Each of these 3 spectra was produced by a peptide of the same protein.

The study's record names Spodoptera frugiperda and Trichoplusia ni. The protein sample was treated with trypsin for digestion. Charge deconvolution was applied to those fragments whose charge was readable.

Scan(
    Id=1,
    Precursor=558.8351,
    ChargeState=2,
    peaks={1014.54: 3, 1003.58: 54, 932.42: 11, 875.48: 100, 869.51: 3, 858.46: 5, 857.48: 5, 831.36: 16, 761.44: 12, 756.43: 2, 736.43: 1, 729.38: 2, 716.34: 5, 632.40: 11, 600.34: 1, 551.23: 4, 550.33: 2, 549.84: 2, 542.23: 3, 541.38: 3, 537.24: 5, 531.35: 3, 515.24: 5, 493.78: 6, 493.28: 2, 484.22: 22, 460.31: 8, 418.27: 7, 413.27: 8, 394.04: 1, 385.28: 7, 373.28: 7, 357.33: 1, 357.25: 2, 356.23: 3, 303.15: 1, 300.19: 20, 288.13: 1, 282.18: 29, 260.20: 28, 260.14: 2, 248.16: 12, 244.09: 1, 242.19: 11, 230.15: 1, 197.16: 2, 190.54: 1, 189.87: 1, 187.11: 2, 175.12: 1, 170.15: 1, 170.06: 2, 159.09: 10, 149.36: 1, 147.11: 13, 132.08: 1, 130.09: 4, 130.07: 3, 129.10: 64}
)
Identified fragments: 147.11 y1 | 248.16 y2 | 418.27 y4 | 531.35 y5 | 632.40 y6 | 761.44 y7 | 875.48 y8 | 1003.58 y9 | 242.19 b2 | 356.23 b3 | 756.43 b7 | 869.51 b8 | 129.10 y1-H2O | 130.09 y1-NH3 | 230.15 y2-H2O | 857.48 y8-H2O | 858.46 y8-NH3 | 493.78 y9-NH3^2 | 549.84 precursor-H2O^2 | 244.09 int. NE
Likeliest peptide: IKNETLGITK
Certainty: near certain

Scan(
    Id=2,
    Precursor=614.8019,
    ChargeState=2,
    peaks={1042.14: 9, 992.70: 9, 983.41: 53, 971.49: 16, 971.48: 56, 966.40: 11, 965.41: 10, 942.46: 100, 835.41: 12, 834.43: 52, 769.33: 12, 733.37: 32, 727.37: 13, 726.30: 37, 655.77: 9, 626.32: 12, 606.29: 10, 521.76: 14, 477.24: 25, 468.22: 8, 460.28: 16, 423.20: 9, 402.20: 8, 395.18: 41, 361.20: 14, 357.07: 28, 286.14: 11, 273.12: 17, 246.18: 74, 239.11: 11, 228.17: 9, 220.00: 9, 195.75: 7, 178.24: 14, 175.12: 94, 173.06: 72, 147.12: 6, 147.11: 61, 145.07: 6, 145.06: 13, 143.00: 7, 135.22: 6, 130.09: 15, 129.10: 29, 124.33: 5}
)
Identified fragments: 147.11 y1 | 246.18 y2 | 361.20 y3 | 460.28 y4 | 733.37 y7 | 834.43 y8 | 971.48 y9 | 521.76 y10^2 | 395.18 b3 | 769.33 b7 | 983.41 b9 | 129.10 y1-H2O | 130.09 y1-NH3 | 228.17 y2-H2O | 477.24 y9-H2O^2 | 965.41 b9-H2O | 606.29 precursor-NH3^2 | 239.11 int. HT | 966.40 b9-H2O iso1
Likeliest peptide: WAHTSADVDVK
Certainty: near certain

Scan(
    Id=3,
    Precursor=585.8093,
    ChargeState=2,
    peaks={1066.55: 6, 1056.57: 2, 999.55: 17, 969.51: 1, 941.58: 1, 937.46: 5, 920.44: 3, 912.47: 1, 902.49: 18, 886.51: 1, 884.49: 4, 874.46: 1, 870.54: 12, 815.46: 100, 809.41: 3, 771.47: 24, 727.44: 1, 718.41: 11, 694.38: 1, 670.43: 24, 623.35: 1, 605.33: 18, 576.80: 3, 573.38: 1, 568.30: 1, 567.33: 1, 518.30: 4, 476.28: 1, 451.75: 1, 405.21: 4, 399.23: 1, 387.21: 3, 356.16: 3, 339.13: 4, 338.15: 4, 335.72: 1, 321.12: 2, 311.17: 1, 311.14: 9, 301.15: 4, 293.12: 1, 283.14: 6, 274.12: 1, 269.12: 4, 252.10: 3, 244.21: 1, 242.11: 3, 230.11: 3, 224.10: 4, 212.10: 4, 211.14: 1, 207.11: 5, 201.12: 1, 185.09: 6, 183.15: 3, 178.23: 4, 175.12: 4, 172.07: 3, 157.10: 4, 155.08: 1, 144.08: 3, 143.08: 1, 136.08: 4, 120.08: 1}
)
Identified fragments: 175.12 y1 | 405.21 y3 | 518.30 y4 | 605.33 y5 | 718.41 y6 | 815.46 y7 | 902.49 y8 | 451.75 y8^2 | 999.55 y9 | 1056.57 y10 | 172.07 b2 | 269.12 b3 | 356.16 b4 | 399.23 y7-H2O^2 | 884.49 y8-H2O | 252.10 b3-NH3 | 338.15 b4-H2O | 339.13 b4-NH3 | 144.08 a2 | 576.80 precursor-H2O^2 | 155.08 int. GP | 157.10 int. PS-CO | 183.15 int. PL-CO | 185.09 int. PS | 201.12 int. LS | 211.14 int. PL | 224.10 int. GPS-H2O | 242.11 int. GPS
Likeliest peptide: NGPSPLSLTER
Certainty: near certain

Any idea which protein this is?
WD repeat and HMG-box DNA-binding protein 1 (LOC113502160, A0A7E5WFA3, Trichoplusia ni).

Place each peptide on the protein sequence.
IKNETLGITK (352-361), WAHTSADVDVK (685-695), NGPSPLSLTER (835-845).

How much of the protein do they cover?
The coverage comes to 32 of 950 residues, or 3%.